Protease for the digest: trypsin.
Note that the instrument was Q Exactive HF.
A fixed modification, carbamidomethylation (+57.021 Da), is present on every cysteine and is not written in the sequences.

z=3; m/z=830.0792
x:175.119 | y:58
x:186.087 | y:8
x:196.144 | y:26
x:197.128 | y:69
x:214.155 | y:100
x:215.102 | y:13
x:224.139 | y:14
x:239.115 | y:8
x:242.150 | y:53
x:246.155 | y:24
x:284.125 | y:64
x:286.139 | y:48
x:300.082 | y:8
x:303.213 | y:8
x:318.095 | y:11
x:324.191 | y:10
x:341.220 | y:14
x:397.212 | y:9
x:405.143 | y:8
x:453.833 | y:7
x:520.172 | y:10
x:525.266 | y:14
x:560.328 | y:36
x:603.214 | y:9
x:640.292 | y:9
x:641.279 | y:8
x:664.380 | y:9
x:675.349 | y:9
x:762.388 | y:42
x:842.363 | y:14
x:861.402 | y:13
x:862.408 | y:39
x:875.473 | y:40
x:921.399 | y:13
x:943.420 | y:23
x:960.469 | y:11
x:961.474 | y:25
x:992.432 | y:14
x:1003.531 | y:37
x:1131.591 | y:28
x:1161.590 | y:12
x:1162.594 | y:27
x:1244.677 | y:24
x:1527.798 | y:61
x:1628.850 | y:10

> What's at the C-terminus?
Arginine, R.

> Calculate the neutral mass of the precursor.
2487.216 Da, where the mass equals 3 times (m/z − 1.00728).

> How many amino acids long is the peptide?
22 amino acid residues.

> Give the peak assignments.
175.119 y1; 303.213 y2; 560.328 y4; 675.349 y5; 762.388 y6; 875.473 y7; 1003.531 y8; 1131.591 y9; 1244.677 y10; 1527.798 y13; 1628.850 y14; 242.150 b2; 341.220 b3; 224.139 b2-H2O; 324.191 b3-NH3; 525.266 b5-H2O; 640.292 b6-H2O; 641.279 b6-NH3; 842.363 b8-H2O; 943.420 b9-H2O; 214.155 a2; 215.102 internal VD; 284.125 internal PAD; 300.082 internal DSD-H2O; 318.095 internal DSD; 405.143 internal SDMA

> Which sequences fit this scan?
QLVDSDMATPADLQQISDAWKR
How sure: 99%

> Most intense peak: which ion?
That peak, m/z 214.155, is a2: the first 2 residues (QL), charge 1+, minus CO.

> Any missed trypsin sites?
Missed cleavage count: 1; located after K21.